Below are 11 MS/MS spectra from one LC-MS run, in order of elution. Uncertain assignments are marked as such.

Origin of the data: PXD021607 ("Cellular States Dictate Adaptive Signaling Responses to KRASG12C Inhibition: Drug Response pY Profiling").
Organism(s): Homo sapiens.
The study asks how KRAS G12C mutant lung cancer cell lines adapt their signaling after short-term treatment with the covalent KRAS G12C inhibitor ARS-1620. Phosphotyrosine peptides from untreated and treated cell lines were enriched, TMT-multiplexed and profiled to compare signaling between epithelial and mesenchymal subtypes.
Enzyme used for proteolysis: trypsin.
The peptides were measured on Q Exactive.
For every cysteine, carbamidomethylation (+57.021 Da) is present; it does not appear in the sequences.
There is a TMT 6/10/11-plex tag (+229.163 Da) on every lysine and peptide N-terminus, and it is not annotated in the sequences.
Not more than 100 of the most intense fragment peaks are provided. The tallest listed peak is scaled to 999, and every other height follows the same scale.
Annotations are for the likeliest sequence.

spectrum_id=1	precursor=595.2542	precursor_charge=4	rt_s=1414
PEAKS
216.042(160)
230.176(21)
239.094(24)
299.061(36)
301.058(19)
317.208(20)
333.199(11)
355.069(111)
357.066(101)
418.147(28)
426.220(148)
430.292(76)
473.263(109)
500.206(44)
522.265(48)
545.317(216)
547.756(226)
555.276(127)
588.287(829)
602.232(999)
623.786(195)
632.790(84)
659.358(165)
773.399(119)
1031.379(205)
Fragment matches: immonium Y(ph) = 216.04, b1 = 317.21, y3 = 426.22, b2 = 430.29, b3 = 545.32, y9²⁺ = 547.76, y11-H3PO4²⁺ = 632.79, b4 = 659.36, b5 = 773.40, y16²⁺ = 1031.38
Peptide: SLDNNY(ph)ST(ph)PNERGDHNR
Estimated confidence: favoured, 80%
Other contenders: SLDNNY(ph)S(ph)TPNERGDHNR (outside chance, 15%)

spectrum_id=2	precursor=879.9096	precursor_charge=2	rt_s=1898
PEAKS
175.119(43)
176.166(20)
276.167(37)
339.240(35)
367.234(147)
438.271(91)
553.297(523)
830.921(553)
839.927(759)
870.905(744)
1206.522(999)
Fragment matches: y1 = 175.12, y2 = 276.17, a1 = 339.24, b1 = 367.23, b2 = 438.27, b3 = 553.30, p-H3PO4²⁺ = 830.92, p-H2O²⁺ = 870.91, y10 = 1206.52
Peptide: HADAEMTGY(ph)VVTR
Estimated confidence: probable, 85%
Other contenders: -
Modifications: phosphorylation on Y9
Share of listed intensity explained: 80%
Order not shown by the fragments: A4-V11

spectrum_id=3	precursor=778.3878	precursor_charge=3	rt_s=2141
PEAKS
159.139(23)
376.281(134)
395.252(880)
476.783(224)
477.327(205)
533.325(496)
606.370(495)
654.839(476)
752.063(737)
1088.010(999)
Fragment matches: y1 = 376.28, b3²⁺ = 395.25, b4²⁺ = 476.78, y2 = 477.33, b5²⁺ = 533.33, y3 = 606.37, b6²⁺ = 654.84
Peptide: KSDYLY(ph)SCGDETK
Estimated confidence: secure, 99%
Other contenders: -
Modifications: phosphorylation on Y6
Share of listed intensity explained: 62%
Order not shown by the fragments: K1-D3, S7-D10

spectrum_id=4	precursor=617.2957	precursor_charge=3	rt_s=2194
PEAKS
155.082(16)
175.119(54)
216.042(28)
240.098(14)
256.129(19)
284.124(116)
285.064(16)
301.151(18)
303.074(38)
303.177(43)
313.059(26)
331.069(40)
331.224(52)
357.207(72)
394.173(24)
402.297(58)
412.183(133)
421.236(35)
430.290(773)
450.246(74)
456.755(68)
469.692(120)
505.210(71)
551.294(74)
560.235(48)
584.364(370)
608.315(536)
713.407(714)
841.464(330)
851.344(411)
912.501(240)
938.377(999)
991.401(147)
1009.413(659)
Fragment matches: internal PG = 155.08, y1 = 175.12, immonium Y(ph) = 216.04, internal PGE = 284.12, internal SY(ph)-CO = 303.07, y2 = 303.18, internal SY(ph)-H2O = 313.06, internal SY(ph) = 331.07, internal PGEQ = 412.18, b2 = 430.29, y3 = 450.25, y7²⁺ = 469.69, y8²⁺ = 505.21, y4 = 551.29, y9-H2O²⁺ = 560.24, b4 = 584.36, y5 = 608.32, b5 = 713.41, b6 = 841.46, y6 = 851.34, b7 = 912.50, y7 = 938.38, y8-H2O = 991.40, y8 = 1009.41
Peptide: TVPGEQASY(ph)GTFQR
Estimated confidence: secure, 99%
Other contenders: -
Modifications: phosphorylation on Y9
Share of listed intensity explained: 94%
Order not shown by the fragments: T1-V2, P3-G4

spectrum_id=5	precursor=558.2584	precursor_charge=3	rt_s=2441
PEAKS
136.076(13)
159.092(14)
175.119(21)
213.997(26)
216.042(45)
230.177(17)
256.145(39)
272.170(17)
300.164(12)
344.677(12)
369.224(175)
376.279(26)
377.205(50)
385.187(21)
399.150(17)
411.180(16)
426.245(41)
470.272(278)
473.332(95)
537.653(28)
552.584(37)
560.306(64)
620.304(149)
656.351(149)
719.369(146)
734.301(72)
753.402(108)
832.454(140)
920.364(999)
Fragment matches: immonium Y = 136.08, immonium W = 159.09, y1 = 175.12, immonium Y(ph) = 216.04, y2 = 272.17, y3 = 369.22, y6²⁺ = 377.21, internal PWT = 385.19, y4 = 470.27, p-NH3³⁺ = 552.58, y5 = 656.35, b4 = 734.30, y6 = 753.40, b6 = 920.36
Peptide: SSSY(ph)ADPWTPPR
Estimated confidence: secure, 98%
Other contenders: -
Modifications: phosphorylation on Y4
Share of listed intensity explained: 71%
Order not shown by the fragments: S1-Y4, A5-D6

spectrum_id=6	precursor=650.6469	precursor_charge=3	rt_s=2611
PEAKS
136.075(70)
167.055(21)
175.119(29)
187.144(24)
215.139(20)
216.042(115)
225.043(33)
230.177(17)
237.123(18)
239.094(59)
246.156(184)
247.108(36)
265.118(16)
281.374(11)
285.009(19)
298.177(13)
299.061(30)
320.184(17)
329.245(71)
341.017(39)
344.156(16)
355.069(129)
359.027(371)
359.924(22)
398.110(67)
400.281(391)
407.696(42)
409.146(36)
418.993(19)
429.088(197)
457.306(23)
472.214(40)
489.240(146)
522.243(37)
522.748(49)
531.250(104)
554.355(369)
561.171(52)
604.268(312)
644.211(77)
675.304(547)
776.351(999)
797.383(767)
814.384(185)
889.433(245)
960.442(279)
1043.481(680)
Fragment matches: immonium Y = 136.08, y1 = 175.12, internal TL-CO = 187.14, internal TL = 215.14, immonium Y(ph) = 216.04, internal YT-CO = 237.12, y2 = 246.16, internal YT-H2O = 247.11, internal YT = 265.12, y3-NH3 = 344.16, internal PGY(ph) = 398.11, y4-NH3 = 472.21, y4 = 489.24, b4 = 554.36, internal PGY(ph)Y = 561.17, y5 = 604.27, y6 = 675.30, y7 = 776.35, b5 = 797.38, y8 = 889.43, b6 = 960.44, b7-H2O = 1043.48
Peptide: VAPGY(ph)YTLTADQDAR
Estimated confidence: probable, 95%
Other contenders: -
Modifications: phosphorylation on Y5
Share of listed intensity explained: 71%
Order not shown by the fragments: V1-G4, Q12-D13

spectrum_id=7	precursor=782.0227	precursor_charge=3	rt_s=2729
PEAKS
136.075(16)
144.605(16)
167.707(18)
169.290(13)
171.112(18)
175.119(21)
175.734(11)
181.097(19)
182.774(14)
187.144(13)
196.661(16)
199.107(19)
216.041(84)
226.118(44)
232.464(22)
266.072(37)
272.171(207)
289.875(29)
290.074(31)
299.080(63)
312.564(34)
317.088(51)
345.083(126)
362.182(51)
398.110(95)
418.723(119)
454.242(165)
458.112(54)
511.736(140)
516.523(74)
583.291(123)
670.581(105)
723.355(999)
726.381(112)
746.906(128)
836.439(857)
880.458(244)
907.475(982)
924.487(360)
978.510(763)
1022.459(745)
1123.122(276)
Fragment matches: immonium Y = 136.08, internal PT-CO = 171.11, y1 = 175.12, internal PT-H2O = 181.10, internal PT = 199.11, immonium Y(ph) = 216.04, y2 = 272.17, internal TY(ph)-CO = 317.09, internal TY(ph) = 345.08, y9²⁺ = 511.74, b5 = 723.36, y7-H3PO4 = 726.38, b6 = 836.44, b7 = 907.48, y9-H3PO4 = 924.49, b8 = 978.51, y9 = 1022.46
Peptide: GSEGYLAATY(ph)PTVGQTS(ph)PR
Estimated confidence: favoured, 70%
Other contenders: GSEGYLAATY(ph)PTVGQT(ph)SPR (outside chance, 15%)

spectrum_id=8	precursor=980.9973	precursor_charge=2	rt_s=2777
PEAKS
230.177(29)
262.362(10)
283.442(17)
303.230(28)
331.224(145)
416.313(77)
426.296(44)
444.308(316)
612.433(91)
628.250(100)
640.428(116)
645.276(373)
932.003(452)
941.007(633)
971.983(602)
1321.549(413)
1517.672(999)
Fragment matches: b1 = 331.22, a2 = 416.31, b2-H2O = 426.30, b2 = 444.31, a4 = 612.43, y4-NH3 = 628.25, b4 = 640.43, y4 = 645.28, p-H3PO4²⁺ = 932.00, p-H2O²⁺ = 971.98, y10 = 1321.55, y12 = 1517.67
Peptide: TLPVAQAYQDNLY(ph)R
Estimated confidence: probable, 90%
Other contenders: -
Modifications: phosphorylation on Y13
Share of listed intensity explained: 84%
Order not shown by the fragments: P3-V4, A5-D10, N11-R14

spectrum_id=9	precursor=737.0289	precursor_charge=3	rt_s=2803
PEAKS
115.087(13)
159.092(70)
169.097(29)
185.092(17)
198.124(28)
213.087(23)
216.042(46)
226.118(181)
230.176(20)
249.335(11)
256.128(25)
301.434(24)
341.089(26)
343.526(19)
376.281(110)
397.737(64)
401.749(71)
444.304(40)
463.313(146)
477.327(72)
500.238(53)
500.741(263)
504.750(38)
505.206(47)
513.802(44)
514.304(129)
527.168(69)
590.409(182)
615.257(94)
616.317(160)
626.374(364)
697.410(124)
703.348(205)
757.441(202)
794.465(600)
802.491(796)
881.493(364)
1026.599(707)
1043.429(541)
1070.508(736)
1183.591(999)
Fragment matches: immonium W = 159.09, immonium Y(ph) = 216.04, internal SPA = 256.13, y1 = 376.28, y5²⁺ = 397.74, y2 = 463.31, internal PY(ph)W = 527.17, b4 = 616.32, y3 = 626.37, y4 = 697.41, b5 = 703.35, y5 = 794.47, y6 = 881.49, b7 = 1043.43
Peptide: AAEDSPY(ph)WVSPAYSK
Estimated confidence: secure, 99%
Other contenders: -
Modifications: phosphorylation on Y7
Share of listed intensity explained: 37%
Order not shown by the fragments: A1-D4, P6-Y7, W8-V9

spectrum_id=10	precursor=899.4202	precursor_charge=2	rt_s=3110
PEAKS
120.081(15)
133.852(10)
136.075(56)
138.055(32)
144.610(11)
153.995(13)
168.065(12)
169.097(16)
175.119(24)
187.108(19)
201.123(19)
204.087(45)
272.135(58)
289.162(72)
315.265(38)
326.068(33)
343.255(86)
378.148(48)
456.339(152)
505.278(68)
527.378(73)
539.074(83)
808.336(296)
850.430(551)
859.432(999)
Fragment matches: immonium Y = 136.08, y1 = 175.12, y3-NH3 = 272.14, y3 = 289.16, b1 = 343.26, b2 = 456.34, b3 = 527.38, y6 = 808.34, p-H3PO4²⁺ = 850.43
Peptide: IIAMCGDY(ph)YIGGR
Estimated confidence: uncertain, 60%
Other contenders: IIAMCGDYY(ph)IGGR (uncertain, 40%)

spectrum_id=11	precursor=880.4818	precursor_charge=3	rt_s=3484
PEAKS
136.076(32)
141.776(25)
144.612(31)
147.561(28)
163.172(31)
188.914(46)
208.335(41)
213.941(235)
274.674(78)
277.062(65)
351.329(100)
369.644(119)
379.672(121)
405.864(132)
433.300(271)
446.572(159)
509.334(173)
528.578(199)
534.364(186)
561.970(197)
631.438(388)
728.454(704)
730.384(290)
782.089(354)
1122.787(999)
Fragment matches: immonium Y = 136.08, y2 = 433.30, y4 = 631.44, b5 = 728.45, y11²⁺ = 730.38
Peptide: NAISLPQLNQAAY(ph)DSLVVGK
Estimated confidence: uncertain, 55%
Other contenders: NAISLPQLNQAAYDS(ph)LVVGK (outside chance, 5%)